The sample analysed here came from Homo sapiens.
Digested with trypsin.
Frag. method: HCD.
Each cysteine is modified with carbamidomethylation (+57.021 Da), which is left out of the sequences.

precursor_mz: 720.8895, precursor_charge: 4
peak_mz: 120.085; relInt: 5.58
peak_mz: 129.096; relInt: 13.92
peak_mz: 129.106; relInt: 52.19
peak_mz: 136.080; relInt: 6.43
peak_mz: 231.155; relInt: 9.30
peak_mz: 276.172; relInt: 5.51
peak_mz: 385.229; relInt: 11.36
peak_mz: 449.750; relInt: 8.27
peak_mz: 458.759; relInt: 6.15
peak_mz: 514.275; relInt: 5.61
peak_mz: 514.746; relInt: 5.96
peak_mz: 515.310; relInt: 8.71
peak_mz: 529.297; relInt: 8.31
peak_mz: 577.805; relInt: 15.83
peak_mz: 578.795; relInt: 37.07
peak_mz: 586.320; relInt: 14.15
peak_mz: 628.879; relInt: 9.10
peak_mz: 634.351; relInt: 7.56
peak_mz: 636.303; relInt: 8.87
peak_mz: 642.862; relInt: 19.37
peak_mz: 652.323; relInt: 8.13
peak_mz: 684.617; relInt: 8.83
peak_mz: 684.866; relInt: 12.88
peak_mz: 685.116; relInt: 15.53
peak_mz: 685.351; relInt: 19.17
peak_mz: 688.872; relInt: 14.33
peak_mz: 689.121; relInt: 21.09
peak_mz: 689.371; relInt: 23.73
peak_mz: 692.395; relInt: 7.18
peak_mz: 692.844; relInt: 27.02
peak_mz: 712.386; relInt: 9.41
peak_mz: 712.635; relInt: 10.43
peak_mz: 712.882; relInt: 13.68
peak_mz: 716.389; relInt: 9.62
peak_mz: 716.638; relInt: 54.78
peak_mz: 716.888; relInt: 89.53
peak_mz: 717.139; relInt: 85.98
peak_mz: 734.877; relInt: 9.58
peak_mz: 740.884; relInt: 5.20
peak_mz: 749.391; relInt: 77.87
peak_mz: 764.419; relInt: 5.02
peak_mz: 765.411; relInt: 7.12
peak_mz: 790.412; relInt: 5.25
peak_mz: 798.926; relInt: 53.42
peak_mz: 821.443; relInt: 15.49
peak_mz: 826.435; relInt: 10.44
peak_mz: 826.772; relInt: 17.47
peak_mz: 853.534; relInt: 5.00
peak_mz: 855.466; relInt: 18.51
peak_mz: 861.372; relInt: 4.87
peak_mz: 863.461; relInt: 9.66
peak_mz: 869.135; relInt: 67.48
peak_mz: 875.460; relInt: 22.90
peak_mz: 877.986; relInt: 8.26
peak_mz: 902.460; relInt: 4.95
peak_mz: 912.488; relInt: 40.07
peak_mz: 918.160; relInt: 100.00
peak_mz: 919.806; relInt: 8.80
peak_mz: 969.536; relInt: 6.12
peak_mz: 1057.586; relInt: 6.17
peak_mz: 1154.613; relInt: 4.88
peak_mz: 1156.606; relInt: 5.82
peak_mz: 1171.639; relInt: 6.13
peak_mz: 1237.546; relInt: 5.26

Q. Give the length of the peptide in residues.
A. Residues: 22.

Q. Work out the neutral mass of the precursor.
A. 2879.529 Da, i.e. (m/z − 1.00728) × 4.

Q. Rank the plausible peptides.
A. KFSVRYYLNLVLIDEEERRYFK
Estimated confidence: near certain

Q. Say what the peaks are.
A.
385.229 y5²⁺
449.750 y6²⁺
514.275 y7²⁺
578.795 y8²⁺
636.303 y9²⁺
692.844 y10²⁺
749.391 y11²⁺
798.926 y12²⁺
855.466 y13²⁺
912.488 y14²⁺
869.135 y20³⁺
918.160 y21³⁺
688.872 y21⁴⁺
276.172 b2
1057.586 b8
529.297 b8²⁺
1171.639 b9
586.320 b9²⁺
642.862 b10²⁺
692.395 b11²⁺
740.884 y11-NH3²⁺
790.412 y12-NH3²⁺
764.419 b6-NH3
1154.613 b9-NH3
577.805 b9-NH3²⁺
634.351 b10-NH3²⁺
716.389 precursor-H2O⁴⁺
716.638 precursor-NH3⁴⁺
689.121 y21⁴⁺ isotope
689.371 y21⁴⁺ 2nd isotope
716.888 precursor-NH3⁴⁺ isotope
717.139 precursor-NH3⁴⁺ 2nd isotope